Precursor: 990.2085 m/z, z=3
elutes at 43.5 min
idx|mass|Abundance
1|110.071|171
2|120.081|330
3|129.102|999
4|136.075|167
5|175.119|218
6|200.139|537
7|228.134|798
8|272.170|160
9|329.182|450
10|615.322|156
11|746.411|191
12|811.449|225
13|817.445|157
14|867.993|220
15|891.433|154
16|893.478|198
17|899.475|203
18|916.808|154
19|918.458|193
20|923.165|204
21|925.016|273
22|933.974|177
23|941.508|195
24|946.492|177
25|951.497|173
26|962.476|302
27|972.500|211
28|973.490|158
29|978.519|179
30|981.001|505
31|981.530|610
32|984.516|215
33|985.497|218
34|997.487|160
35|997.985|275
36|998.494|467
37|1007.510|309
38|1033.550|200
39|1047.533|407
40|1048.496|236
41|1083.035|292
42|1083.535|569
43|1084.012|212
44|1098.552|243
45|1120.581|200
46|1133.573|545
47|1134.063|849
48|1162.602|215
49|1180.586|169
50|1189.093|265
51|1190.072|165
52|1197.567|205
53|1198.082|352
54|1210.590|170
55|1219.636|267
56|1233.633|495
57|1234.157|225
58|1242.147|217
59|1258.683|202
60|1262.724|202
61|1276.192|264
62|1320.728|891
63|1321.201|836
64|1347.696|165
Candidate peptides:
1. NLTPEQLKGRLEELLNISSSNEKTAIA (prob. 90%)
PTMs: none
Monoisotopic mass: 2967.5877 Da
Error: +5.4 ppm
Backbone bonds with an ion: 9 of 26
Protein: Diadenylate cyclase (dacA, B2UNC7)
Neutral mass: 2967.604 Da
Peak identities:
1320.73  y24++
228.13  b2
981.53  b9
200.14  a2
1233.63  b22++
329.18  b3
1007.51  y10
925.02  b16++
811.45  b14++
867.99  b15++
984.52  precursor-NH3+++
1120.58  y11
746.41  y7
1347.70  y13

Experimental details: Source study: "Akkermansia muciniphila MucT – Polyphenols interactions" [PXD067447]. The origin of the sample is Akkermansia muciniphila ATCC BAA-835. Peptides were produced with trypsin as the protease. Acquisition details: instrument Orbitrap Exploris 480, fragmentation HCD.